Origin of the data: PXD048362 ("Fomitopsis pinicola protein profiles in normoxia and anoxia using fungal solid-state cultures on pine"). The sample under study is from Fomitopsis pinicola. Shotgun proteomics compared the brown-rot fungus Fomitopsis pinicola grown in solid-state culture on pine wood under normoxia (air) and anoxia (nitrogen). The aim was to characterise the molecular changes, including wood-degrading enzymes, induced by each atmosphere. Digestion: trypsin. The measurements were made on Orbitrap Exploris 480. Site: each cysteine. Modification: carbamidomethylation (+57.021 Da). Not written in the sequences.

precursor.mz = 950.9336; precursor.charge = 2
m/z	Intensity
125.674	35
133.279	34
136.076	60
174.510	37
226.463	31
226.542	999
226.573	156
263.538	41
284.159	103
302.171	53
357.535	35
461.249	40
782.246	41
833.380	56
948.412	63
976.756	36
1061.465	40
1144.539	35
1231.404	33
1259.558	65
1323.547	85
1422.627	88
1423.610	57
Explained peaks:
- 136.076: imm Y
- 284.159: b3-H2O
- 302.171: b3
- 461.249: y4
- 833.380: y7
- 948.412: y8
- 1259.558: y11-CH4SO
- 1323.547: y11
- 1422.627: b12-H2O
- 1423.610: b12-NH3
Assignment: ISTLYDM(+15.99)LDEQDATNR
ID confidence: fairly confident
Runners-up: none
Formula: C78H125N21O32S
Error: +0.3 ppm
Matched intensity: 30%
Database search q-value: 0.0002
Observed mass: 1899.853 Da